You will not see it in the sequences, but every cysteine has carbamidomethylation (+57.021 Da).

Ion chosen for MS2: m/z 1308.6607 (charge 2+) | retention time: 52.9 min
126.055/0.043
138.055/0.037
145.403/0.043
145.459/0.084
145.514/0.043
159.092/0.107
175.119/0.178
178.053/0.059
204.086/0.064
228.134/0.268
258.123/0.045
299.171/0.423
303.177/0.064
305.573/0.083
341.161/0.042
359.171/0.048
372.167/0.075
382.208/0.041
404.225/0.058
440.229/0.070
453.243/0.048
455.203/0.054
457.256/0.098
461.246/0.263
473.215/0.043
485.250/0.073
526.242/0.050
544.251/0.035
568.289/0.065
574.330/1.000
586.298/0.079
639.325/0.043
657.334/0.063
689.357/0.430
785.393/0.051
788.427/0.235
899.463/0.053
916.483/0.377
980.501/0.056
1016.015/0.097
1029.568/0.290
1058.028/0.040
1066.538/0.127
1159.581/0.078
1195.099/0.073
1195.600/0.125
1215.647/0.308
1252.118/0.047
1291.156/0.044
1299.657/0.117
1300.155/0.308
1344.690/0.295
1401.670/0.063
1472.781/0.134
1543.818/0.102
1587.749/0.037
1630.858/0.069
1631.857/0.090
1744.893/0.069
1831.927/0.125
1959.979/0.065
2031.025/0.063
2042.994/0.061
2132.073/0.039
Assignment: INAWTAQSNSAKEWLQVDLGTQR - 99%
Modifications: none; Monoisotopic mass: 2615.3092 Da; Error: -0.9 ppm; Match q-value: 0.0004; Protein: Lactadherin (Mfge8, P21956); Location: 353-375; Taxon: Mus musculus; Precursor neutral mass: 2615.307 Da; Stretches of unproven order: none
Annotation:
m/z 175.119: y1
m/z 303.177: y2
m/z 404.225: y3
m/z 461.246: y4
m/z 574.330: y5
m/z 689.357: y6
m/z 788.427: y7
m/z 916.483: y8
m/z 1029.568: y9
m/z 1215.647: y10
m/z 1344.690: y11
m/z 1472.781: y12
m/z 1543.818: y13
m/z 1630.858: y14
m/z 1744.893: y15
m/z 1831.927: y16
m/z 1959.979: y17
m/z 980.501: y17 2+
m/z 2031.025: y18
m/z 1016.015: y18 2+
m/z 2132.073: y19
m/z 1066.538: y19 2+
m/z 1159.581: y20 2+
m/z 1195.099: y21 2+
m/z 1252.118: y22 2+
m/z 228.134: b2
m/z 299.171: b3
m/z 485.250: b4
m/z 586.298: b5
m/z 657.334: b6
m/z 785.393: b7
m/z 1401.670: b13
m/z 1587.749: b14
m/z 2042.994: b18
m/z 899.463: y8-NH3
m/z 1058.028: y19-NH3 2+
m/z 568.289: b5-H2O
m/z 639.325: b6-H2O
m/z 457.256: a4
m/z 1299.657: precursor-H2O 2+
m/z 1300.155: precursor-NH3 2+
m/z 258.123: internal-AW
m/z 341.161: internal-AWT-H2O
m/z 359.171: internal-AWT
m/z 372.167: internal-NAW
m/z 473.215: internal-NAWT
m/z 159.092: W immonium
m/z 1195.600: y21 2+ M+1
m/z 1631.857: y14 M+1

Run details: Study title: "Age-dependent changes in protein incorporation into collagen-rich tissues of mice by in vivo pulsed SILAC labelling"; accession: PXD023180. The sample material stems from Mus musculus. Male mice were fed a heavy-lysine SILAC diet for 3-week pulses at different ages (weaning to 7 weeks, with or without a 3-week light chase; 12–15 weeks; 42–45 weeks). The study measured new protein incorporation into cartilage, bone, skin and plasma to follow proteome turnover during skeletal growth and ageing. The enzyme used for digestion was trypsin. The experiment used HCD for fragmentation.